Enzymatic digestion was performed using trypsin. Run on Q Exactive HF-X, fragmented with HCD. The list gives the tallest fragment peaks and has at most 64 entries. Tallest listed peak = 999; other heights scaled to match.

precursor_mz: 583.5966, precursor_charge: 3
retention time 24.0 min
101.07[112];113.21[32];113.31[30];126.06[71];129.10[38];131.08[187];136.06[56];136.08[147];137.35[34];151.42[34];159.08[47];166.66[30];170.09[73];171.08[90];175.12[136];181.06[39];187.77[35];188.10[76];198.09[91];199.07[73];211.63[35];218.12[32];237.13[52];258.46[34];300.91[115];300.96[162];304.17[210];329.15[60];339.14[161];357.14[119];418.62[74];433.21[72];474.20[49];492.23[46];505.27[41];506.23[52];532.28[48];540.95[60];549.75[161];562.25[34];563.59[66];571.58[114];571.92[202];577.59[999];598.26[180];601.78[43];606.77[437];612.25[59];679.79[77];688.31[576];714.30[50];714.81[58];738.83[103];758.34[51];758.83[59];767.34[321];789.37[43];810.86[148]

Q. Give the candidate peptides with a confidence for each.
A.
#1 QSGTYNDH[+57.0215]EQVEER	fairly confident

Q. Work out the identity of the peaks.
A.
577.59	precursor-H2O+++
688.31	y10++
606.77	y9++
767.34	y12++
304.17	y2
131.08	int GT-CO
598.26	y9-NH3++
549.75	y8++
810.86	y13++
136.08	imm. Y
175.12	y1
357.14	b4-NH3
101.07	a1
738.83	y11++
198.09	b2-H2O
679.79	y10-NH3++
188.10	a2
199.07	b2-NH3
433.21	y3
758.83	y12-NH3++
714.81	b12-NH3++
758.34	y12-H2O++
714.30	b12-H2O++
532.28	y4
159.08	int GT
492.23	y7++
789.37	y6

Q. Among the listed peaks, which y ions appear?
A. y1, y2, y3, y4, y6, y7, y8, y9, y10, y11, y12 and y13.